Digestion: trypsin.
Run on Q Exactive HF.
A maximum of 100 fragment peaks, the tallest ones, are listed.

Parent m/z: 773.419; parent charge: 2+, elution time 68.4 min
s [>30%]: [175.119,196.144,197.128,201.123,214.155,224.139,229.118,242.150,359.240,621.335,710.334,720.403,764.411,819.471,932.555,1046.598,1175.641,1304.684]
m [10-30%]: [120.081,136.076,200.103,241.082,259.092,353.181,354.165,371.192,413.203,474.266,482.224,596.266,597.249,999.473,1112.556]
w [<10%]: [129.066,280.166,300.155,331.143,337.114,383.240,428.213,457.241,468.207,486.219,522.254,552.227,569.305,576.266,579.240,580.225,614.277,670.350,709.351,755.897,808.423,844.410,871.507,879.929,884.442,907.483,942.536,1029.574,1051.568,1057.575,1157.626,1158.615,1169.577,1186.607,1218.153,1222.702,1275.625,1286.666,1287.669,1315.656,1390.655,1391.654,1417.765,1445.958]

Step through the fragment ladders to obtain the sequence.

Precursor m/z = 773.419, charge = 2+, neutral mass = 1544.823 Da.

From the C-terminus, the y series, with water plus one proton (19.018) as its origin:
y1 175.119: +156.101 = R
y3 359.240: +184.121 = a gap (could be A + L/I, in either order)
y4 474.266: +115.026 = D
y5 621.335: +147.069 = F
y6 720.403: +99.068 = V
y7 819.471: +99.068 = V
y8 932.555: +113.084 = L/I
y9 1046.598: +114.043 = N
y10 1175.641: +129.043 = E
y11 1304.684: +129.043 = E
y12 1417.765: +113.081 = L/I
Last y ion to MH+: 128.07 = Q

b ions, from the N-terminus, starting at a proton (1.007):
b2 242.150: +241.143 = a gap (could be L/I + Q, in either order)
b3 371.192: +129.042 = E
b5 614.277: +243.085 = a gap (could be D + Q, or E + N, or G + W, in either order)

These singly charged ions give only part of the sequence: QLEENLVVFD<184.121>R. Read L as L or I.

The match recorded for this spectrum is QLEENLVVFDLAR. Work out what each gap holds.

184.121 = LA (calculated 184.121)
Total: 1544.820 Da calculated, 1544.823 Da from the precursor.

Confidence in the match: secure
Identified fragments:
Imm-F: 120.081
y1: 175.119
DL-CO internal: 201.123
a2: 214.155
b2-H2O: 224.139
DL internal: 229.118
EE-H2O internal: 241.082
b2: 242.150
EE internal: 259.092
DLA internal: 300.155
b3-H2O: 353.181
b3-NH3: 354.165
y3: 359.240
b3: 371.192
y4-NH3: 457.241
y4: 474.266
b4-H2O: 482.224
LEEN internal: 486.219
b5-H2O: 596.266
b5-NH3: 597.249
b5: 614.277
y5: 621.335
b6-H2O: 709.351
b6-NH3: 710.334
y6: 720.403
precursor-H2O(2+): 764.411
b7-H2O: 808.423
y7: 819.471
b8-H2O: 907.483
y8: 932.555
y9-NH3: 1029.574
y9: 1046.598
y10-H2O: 1157.626
y10-NH3: 1158.615
b10-H2O: 1169.577
y10: 1175.641
y11-H2O: 1286.666
y11-H2O+i: 1287.669
y11: 1304.684
y12: 1417.765